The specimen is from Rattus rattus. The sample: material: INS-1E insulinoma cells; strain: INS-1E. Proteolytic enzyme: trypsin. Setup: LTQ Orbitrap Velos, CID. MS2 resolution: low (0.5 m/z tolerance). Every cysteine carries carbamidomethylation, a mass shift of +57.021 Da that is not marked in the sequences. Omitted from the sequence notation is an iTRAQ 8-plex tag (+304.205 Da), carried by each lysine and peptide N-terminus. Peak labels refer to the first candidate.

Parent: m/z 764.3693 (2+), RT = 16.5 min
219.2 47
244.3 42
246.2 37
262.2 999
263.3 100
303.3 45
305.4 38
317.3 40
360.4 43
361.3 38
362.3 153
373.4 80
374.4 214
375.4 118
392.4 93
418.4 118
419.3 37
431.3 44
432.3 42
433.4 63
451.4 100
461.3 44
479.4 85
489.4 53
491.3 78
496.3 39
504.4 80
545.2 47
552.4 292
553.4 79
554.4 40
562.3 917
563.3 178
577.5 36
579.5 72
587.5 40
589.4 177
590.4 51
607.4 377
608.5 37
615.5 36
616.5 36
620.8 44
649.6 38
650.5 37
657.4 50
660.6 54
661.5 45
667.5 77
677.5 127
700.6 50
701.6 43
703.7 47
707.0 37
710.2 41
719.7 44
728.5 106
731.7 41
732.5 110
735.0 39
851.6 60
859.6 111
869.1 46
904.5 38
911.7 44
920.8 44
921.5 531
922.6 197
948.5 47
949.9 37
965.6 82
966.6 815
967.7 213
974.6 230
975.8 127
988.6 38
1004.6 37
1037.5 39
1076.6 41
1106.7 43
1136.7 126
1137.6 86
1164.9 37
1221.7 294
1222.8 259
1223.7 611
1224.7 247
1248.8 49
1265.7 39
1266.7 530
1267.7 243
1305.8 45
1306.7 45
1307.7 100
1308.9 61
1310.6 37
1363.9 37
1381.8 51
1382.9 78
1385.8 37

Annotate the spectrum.
- y2-H2O, 244.3
- y2, 262.2
- y3-NH3, 360.4
- b1, 392.4
- a2, 451.4
- b2, 479.4
- y5, 491.3
- y6, 562.3
- y6 13C, 563.3
- a3, 579.5
- b3-H2O, 589.4
- b3, 607.4
- b3 13C, 608.5
- y7, 677.5
- b5, 851.6
- y9-NH3, 904.5
- y9, 921.5
- y9 13C, 922.6
- b6-H2O, 948.5
- b6, 966.6
- b6 13C, 967.7
- b8-H2O, 1076.6
- y11, 1136.7
- y11 13C, 1137.6
- b10-H2O, 1248.8
- b10, 1266.7
- b10 13C, 1267.7

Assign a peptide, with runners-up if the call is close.
#1 SSQPFDAGGDSR | confident

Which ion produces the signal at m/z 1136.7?
At m/z 1136.7 the ion is y11, which denotes the last 11 residues (SQPFDAGGDSR), charge 1+.

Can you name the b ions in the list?
b1, b2, b3, b5, b6 and b10.

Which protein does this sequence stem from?
FH2 domain-containing protein 1 (Fhdc1, D3ZL83, Rattus norvegicus), residues 707 to 718.